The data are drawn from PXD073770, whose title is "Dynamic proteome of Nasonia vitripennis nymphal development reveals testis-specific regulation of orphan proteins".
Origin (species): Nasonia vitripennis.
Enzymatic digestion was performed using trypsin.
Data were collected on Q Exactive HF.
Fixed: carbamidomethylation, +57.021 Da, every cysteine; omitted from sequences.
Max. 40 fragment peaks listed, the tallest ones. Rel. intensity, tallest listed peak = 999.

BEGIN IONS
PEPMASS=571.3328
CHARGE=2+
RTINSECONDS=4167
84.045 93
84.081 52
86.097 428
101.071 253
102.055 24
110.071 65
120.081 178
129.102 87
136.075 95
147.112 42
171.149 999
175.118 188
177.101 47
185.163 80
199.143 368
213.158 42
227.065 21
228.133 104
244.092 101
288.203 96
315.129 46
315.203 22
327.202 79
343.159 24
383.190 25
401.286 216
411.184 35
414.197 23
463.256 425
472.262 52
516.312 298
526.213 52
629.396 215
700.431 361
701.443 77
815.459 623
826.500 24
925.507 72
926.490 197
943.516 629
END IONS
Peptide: VVQDALDILR
Probability: 0.99
Calculated mass: 1140.6503 Da
Precursor error: +0.7 ppm
Bonds covered: 8 of 9
Protein match: Cilia- and flagella-associated protein 298 (A0A7M7H4N6)
Protein positions: 138-147
Taxon: Nasonia vitripennis
Precursor neutral mass: 1140.651 Da
Order not shown by the fragments: none
Annotation: 84.045 imm(Q-NH3), 86.097 imm(L/I), 101.071 imm(Q), 171.149 a2, 175.118 y1, 199.143 b2, 228.133 internal VQ, 244.092 internal QD, 288.203 y2, 315.129 internal QDA, 315.203 y5²⁺, 327.202 b3, 343.159 internal VQD, 401.286 y3, 414.197 internal VQDA, 463.256 y8-H2O²⁺, 472.262 y8²⁺, 516.312 y4, 629.396 y5, 700.431 y6, 815.459 y7, 925.507 y8-H2O, 926.490 y8-NH3, 943.516 y8